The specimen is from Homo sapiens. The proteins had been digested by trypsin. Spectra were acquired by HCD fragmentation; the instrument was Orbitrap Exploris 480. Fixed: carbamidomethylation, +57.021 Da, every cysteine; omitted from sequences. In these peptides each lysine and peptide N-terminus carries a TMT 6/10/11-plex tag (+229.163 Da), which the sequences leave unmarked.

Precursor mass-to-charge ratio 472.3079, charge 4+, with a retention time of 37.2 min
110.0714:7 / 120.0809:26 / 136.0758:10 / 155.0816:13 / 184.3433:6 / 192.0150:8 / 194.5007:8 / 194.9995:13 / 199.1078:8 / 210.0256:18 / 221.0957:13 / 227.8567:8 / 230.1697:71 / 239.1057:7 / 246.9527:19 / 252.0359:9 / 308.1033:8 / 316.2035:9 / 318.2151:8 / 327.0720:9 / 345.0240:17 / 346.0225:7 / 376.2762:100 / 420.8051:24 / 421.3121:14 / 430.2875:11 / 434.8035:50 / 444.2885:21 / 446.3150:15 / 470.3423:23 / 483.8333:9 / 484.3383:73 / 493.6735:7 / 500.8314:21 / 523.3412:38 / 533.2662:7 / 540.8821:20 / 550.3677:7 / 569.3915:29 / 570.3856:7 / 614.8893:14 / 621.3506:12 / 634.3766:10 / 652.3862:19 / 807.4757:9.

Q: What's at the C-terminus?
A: Lysine [K].

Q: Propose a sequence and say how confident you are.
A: AKPLVLGPEFK 99%

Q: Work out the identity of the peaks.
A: 376.28 (y1) | 523.34 (y2) | 652.39 (y3) | 434.80 (b4²⁺) | 484.34 (b5²⁺) | 540.88 (b6²⁺) | 569.39 (b7²⁺) | 634.38 (y3-H2O) | 155.08 (internal GP) | 120.08 (immonium F) | 230.17 (cleaved tag)